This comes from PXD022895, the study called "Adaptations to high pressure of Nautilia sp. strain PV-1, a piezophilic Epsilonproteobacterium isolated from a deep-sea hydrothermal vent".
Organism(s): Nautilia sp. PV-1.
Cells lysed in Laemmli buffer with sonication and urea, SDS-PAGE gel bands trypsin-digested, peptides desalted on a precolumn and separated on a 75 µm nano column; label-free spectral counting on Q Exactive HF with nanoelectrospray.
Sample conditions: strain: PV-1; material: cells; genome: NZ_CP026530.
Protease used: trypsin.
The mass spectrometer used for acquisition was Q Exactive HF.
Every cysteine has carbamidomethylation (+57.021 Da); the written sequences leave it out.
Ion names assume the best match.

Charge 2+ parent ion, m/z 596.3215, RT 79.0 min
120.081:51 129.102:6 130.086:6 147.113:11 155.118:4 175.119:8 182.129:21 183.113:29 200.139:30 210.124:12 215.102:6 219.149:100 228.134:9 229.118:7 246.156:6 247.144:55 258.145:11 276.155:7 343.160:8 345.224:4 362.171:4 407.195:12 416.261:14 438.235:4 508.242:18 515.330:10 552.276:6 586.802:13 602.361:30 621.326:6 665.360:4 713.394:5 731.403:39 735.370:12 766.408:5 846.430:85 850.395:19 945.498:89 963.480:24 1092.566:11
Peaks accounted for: 175.119 [y1+] | 246.156 [y2+] | 345.224 [y3+] | 416.261 [y4+] | 515.330 [y5+] | 602.361 [y6+] | 731.403 [y7+] | 846.430 [y8+] | 945.498 [y9+] | 1092.566 [y10+] | 247.144 [b2+] | 713.394 [y7-H2O+] | 219.149 [a2+] | 215.102 [int VD] | 258.145 [int SVA] | 362.171 [int FVD] | 120.081 [F immonium]
Interpretation: VFVDESVAVAR, 99%
Calculated mass: 1190.6295 Da
Explained intensity: 66%
Backbone bonds with an ion: 10 of 10
Protein: NADP-dependent malic enzyme (NAMH_1202, B9LAD8)
Position in protein: 386-396
Residues the ladder does not order: none
Apparently also in the isolation window: QVLDNLTMEK (2+), giving 147.113 [y1+] | 228.134 [b2+] | 276.155 [y2+] | 407.195 [y3+] | 508.242 [y4+] | 621.326 [y5+] | 735.370 [y6+] | 850.395 [y7+] | 963.480 [y8+]